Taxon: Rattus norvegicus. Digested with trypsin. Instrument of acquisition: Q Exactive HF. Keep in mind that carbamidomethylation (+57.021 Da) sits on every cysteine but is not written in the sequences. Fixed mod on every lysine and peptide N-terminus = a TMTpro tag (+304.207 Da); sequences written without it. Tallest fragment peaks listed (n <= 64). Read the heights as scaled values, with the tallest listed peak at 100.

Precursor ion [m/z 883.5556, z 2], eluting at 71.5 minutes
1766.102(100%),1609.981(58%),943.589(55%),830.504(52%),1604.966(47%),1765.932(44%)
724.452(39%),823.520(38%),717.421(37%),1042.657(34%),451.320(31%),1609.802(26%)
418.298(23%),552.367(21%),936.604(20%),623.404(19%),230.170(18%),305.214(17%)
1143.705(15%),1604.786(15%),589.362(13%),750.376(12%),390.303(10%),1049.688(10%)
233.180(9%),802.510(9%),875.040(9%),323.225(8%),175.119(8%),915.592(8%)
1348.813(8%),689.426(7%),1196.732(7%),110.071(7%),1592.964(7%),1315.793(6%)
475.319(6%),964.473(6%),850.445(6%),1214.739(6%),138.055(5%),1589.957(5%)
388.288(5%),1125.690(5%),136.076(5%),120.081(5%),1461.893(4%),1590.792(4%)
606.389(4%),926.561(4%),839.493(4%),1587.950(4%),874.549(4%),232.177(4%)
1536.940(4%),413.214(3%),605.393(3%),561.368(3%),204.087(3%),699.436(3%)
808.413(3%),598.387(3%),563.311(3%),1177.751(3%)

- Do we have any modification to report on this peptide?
  None to report.

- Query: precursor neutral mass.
  Multiplying (m/z − 1.00728) by 2 gives a neutral mass of 1765.097 Da.

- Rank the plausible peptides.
  LGNQLIVTATK
Confidence: 0.99

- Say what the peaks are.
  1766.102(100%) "precursor",1609.981(58%) "?",943.589(55%) "b6",830.504(52%) "b5",1604.966(47%) "?",1765.932(44%) "?"
724.452(39%) "y4",823.520(38%) "y5",717.421(37%) "b4",1042.657(34%) "b7",451.320(31%) "y1",1609.802(26%) "?"
418.298(23%) "b1",552.367(21%) "y2",936.604(20%) "y6",623.404(19%) "y3",230.170(18%) "?",305.214(17%) "cleaved tag"
1143.705(15%) "b8",1604.786(15%) "?",589.362(13%) "b3",750.376(12%) "?",390.303(10%) "a1",1049.688(10%) "y7"
233.180(9%) "?",802.510(9%) "a5",875.040(9%) "precursor-NH3^2+",323.225(8%) "?",175.119(8%) "?",915.592(8%) "a6"
1348.813(8%) "y10",689.426(7%) "a4",1196.732(7%) "b9-H2O",110.071(7%) "?",1592.964(7%) "?",1315.793(6%) "b10"
475.319(6%) "b2",964.473(6%) "?",850.445(6%) "?",1214.739(6%) "b9",138.055(5%) "?",1589.957(5%) "?"
388.288(5%) "?",1125.690(5%) "b8-H2O",136.076(5%) "?",120.081(5%) "?",1461.893(4%) "?",1590.792(4%) "?"
606.389(4%) "?",926.561(4%) "b6-NH3",839.493(4%) "?",1587.950(4%) "?",874.549(4%) "precursor-H2O^2+",232.177(4%) "?"
1536.940(4%) "?",413.214(3%) "int GNQL",605.393(3%) "y3-H2O",561.368(3%) "a3",204.087(3%) "?",699.436(3%) "?"
808.413(3%) "?",598.387(3%) "?",563.311(3%) "?",1177.751(3%) "y8"